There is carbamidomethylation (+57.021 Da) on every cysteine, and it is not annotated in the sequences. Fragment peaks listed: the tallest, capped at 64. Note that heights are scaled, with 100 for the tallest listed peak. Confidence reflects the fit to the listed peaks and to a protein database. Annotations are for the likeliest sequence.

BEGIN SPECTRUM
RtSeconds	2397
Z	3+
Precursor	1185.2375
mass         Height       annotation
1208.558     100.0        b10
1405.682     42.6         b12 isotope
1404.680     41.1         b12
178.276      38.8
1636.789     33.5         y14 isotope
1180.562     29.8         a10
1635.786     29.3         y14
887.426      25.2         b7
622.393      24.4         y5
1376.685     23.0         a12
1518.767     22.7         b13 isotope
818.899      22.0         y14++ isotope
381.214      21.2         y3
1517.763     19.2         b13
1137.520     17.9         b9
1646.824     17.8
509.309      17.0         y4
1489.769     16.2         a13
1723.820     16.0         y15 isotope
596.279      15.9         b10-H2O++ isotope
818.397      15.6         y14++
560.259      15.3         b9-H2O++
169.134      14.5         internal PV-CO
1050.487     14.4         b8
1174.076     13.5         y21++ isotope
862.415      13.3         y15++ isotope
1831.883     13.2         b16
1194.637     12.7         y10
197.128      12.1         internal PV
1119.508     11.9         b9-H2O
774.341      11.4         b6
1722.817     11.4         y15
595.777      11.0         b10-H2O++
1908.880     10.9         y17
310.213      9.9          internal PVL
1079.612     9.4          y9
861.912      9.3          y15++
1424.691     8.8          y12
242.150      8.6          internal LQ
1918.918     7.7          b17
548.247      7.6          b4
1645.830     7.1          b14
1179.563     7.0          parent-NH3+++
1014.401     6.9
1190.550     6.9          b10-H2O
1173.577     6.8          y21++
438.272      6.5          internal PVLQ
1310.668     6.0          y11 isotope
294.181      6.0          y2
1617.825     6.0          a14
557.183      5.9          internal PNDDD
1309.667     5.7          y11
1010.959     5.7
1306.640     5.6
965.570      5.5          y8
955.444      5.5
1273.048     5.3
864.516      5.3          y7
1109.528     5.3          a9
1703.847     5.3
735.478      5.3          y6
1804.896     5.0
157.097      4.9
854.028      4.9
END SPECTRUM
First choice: (+42.01)-SFDRPEIYSAPVLQGESPNDDDNTEIIKSFK (0.99)
Modifications: acetylation on the N-terminus; Molecular formula: C156H237N39O56; Mass error: +0.3 ppm; Intensity explained: 89%; Cleavages seen: 22 of 30; Source protein: Minichromosome maintenance protein 5 (MCM5, P29496); Measured neutral mass: 3552.691 Da; Residues whose order the peaks leave open: S1-R4, P5-E6, P11-V12, G15-E16, P18-N19, F30-K31

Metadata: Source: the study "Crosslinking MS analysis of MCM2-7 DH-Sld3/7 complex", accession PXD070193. The analysed material came from Saccharomyces cerevisiae. Conditions of this sample: run type: fraction series; material: purified MCM2-7 double hexamer-Sld3/Sld7 protein complex; treatment: BS3 crosslinking; dose: 5 mM BS3; extract: tryptic peptides, size exclusion enriched crosslinked peptides; fraction: SEC fraction 5. Enzyme: trypsin. Spectra from Orbitrap Fusion Lumos.